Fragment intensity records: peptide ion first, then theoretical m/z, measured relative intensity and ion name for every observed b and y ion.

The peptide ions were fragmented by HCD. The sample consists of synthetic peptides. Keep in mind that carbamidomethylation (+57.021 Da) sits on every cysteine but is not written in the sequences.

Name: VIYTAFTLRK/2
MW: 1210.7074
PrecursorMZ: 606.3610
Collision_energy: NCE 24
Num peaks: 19
147.113 45 y_1
213.160 486 b_2
303.214 20 y_2
368.229 12 y_6²⁺
376.223 109 b_3
416.298 41 y_3
418.753 69 y_7²⁺
477.271 54 b_4
500.285 956 y_8²⁺
517.346 106 y_4
533.308 50 b_9²⁺
548.308 64 b_5
556.827 211 y_9²⁺
664.414 328 y_5
735.451 270 y_6
836.499 423 y_7
999.562 999 y_8
1065.609 46 b_9
1112.646 22 y_9

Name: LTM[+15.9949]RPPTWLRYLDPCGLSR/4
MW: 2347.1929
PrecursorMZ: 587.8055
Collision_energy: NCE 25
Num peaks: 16
175.119 63 y_1
215.139 290 b_2
345.174 418 y_6²⁺
407.218 60 b_7²⁺
432.257 329 y_4
553.961 186 b_13³⁺
592.287 91 y_5
610.982 67 y_15³⁺
663.016 81 y_16³⁺
675.353 81 y_11²⁺
689.340 345 y_6
712.028 999 y_17³⁺
745.710 807 y_18³⁺
768.393 192 y_12²⁺
830.437 509 b_13²⁺
878.964 77 b_14²⁺

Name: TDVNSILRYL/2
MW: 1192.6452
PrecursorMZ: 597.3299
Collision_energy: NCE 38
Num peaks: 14
132.102 23 y_1
217.082 803 b_2
295.165 96 y_2
316.150 77 b_3
430.193 21 b_4
451.266 308 y_3
517.225 27 b_5
564.350 586 y_4
677.434 308 y_5
764.466 674 y_6
878.509 999 y_7
899.495 44 b_8
977.578 359 y_8
1092.605 76 y_9

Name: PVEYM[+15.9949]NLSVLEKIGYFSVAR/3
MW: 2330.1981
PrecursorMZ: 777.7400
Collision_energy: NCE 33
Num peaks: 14
175.119 418 y_1
197.128 402 b_2
326.171 251 b_3
432.257 119 y_4
579.325 140 y_5
734.912 98 y_13²⁺
799.410 999 y_7
912.494 558 y_8
1003.524 146 y_17²⁺
1040.589 235 y_9
1068.046 224 y_18²⁺
1169.631 265 y_10
1282.715 180 y_11
1468.816 162 y_13

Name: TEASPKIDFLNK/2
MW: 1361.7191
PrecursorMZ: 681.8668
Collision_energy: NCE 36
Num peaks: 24
147.113 254 y_1
231.098 999 b_2
261.156 477 y_2
302.135 317 b_3
374.240 80 y_3
389.167 73 b_4
439.261 41 y_7²⁺
486.219 5 b_5
487.787 163 y_8²⁺
521.308 207 y_4
531.303 80 y_9²⁺
566.822 25 y_10²⁺
614.314 22 b_6
631.343 23 y_11²⁺
636.335 161 y_5
727.398 68 b_7
749.419 190 y_6
842.425 152 b_8
877.514 95 y_7
974.567 318 y_8
989.494 118 b_9
1061.599 87 y_9
1102.578 30 b_10
1132.636 105 y_10